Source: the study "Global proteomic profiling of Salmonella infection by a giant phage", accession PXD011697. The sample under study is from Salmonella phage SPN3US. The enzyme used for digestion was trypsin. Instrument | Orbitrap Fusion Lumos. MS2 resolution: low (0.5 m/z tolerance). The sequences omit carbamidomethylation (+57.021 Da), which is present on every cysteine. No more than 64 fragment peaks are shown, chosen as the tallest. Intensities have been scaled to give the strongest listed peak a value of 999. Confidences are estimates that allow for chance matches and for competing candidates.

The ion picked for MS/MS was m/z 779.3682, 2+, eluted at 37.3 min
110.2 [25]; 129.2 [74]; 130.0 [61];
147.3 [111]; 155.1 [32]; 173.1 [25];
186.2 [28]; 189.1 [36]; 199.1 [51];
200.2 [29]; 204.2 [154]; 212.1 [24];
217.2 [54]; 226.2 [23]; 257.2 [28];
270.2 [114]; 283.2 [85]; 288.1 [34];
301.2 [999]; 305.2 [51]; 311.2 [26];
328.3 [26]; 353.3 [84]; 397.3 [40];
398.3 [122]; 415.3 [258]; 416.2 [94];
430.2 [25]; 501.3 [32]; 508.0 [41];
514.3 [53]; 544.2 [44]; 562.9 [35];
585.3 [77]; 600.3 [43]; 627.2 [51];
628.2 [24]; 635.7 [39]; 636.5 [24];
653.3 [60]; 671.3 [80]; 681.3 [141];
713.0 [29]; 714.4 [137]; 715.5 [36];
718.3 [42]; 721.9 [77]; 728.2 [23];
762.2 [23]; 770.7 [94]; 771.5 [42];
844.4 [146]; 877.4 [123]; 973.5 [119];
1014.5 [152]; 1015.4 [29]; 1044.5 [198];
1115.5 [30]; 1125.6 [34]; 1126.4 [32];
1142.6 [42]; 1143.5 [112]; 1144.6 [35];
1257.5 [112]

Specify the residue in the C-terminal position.
Lysine, written K.

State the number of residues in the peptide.
Residue count: 14.

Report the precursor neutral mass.
1556.722 Da, obtained as 2 × (m/z − 1.00728).

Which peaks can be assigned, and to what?
ion	m/z
y1	147.3
y2	204.2
y3	301.2
y4	415.3
y5	514.3
y6	585.3
y7	714.4
y8	877.4
y9	1014.5
y10	1142.6
y12^2	671.3
y13^2	721.9
b2	217.2
b3	288.1
b4	416.2
b5	544.2
b6	681.3
b7	844.4
b8	973.5
b9	1044.5
b10	1143.5
b11	1257.5
y1-18	129.2
y2-18	186.2
y3-18	283.2
y4-18	397.3
b2-18	199.1
b3-18	270.2
a2	189.1
a6	653.3
a10	1115.5
y4-17 or b4-18	398.3
precursor-18^2	770.7
immonium H	110.2
y7+i	715.5
y9+i	1015.4
b10+i	1144.6

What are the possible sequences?
DTAQQHYEAVNPGK 99%

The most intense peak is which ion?
Peak at m/z 301.2, assigned y3: the last 3 residues (PGK), charge 1+.

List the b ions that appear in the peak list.
b2, b3, b4, b5, b6, b7, b8, b9, b10 and b11.